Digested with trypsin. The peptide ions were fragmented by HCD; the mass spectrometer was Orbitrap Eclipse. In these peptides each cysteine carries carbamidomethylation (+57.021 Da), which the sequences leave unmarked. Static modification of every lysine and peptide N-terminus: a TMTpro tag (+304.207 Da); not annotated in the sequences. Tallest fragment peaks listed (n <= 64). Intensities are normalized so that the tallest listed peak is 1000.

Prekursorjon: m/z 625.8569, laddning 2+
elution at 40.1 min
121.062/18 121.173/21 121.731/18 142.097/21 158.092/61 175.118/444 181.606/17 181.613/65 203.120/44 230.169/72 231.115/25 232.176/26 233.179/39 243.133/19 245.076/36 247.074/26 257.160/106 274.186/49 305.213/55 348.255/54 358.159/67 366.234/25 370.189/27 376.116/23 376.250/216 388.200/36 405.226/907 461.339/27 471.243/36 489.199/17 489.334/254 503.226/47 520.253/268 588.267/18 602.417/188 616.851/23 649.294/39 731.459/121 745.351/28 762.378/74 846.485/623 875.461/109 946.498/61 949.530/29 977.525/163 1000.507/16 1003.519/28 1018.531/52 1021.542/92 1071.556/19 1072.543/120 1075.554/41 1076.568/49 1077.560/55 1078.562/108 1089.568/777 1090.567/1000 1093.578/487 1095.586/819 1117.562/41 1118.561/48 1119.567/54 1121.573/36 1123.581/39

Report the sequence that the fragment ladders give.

The 2+ precursor at m/z 625.8569 corresponds to a neutral mass of 1249.699 Da.

y fragments, read from the C-terminus, starting with one water and one proton (19.018):
y1 175.118: +156.100 = R
y2 274.186: +99.068 = V
y3 405.226: +131.040 = M
y4 520.253: +115.027 = D
y5 649.294: +129.041 = E
y6 762.378: +113.084 = L/I
y7 875.461: +113.083 = L/I
Between the last y ion and the whole peptide (MH+): 375.25 = A with the terminal +304.21

With a proton (1.007) as the starting point, the b ladder from the N-terminus reads:
b1 376.250: +375.243 = A with the terminal +304.21
b2 489.334: +113.084 = L/I
b3 602.417: +113.083 = L/I
b4 731.459: +129.042 = E
b5 846.485: +115.026 = D
b6 977.525: +131.040 = M
MH+ minus water minus the last b ion: 255.17 = a gap that fits R + V (order open)

The spectrum matches AILEDMVR, whose calculated mass is 1249.702 Da. Caveat: nothing in these steps tells L from I.

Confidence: 99%
Interpreted peaks: y1 = 175.118, y2 = 274.186, y3 = 405.226, y4 = 520.253, y5 = 649.294, y6 = 762.378, y7 = 875.461, b1 = 376.250, b2 = 489.334, b3 = 602.417, b4 = 731.459, b5 = 846.485, b6 = 977.525, y1-NH3 = 158.092, y2-NH3 = 257.160, y3-NH3 = 388.200, y4-NH3 = 503.226, y6-NH3 = 745.351, a1 = 348.255, a2 = 461.339, a6 = 949.530, p-H2O++ = 616.851, internal MV-CO = 203.120, internal MV = 231.115, internal LE = 243.133, internal ED = 245.076, internal DM = 247.074, internal LED = 358.159, internal EDM = 376.116, internal ILED = 471.243, internal LEDM = 489.199, whole tag = 305.213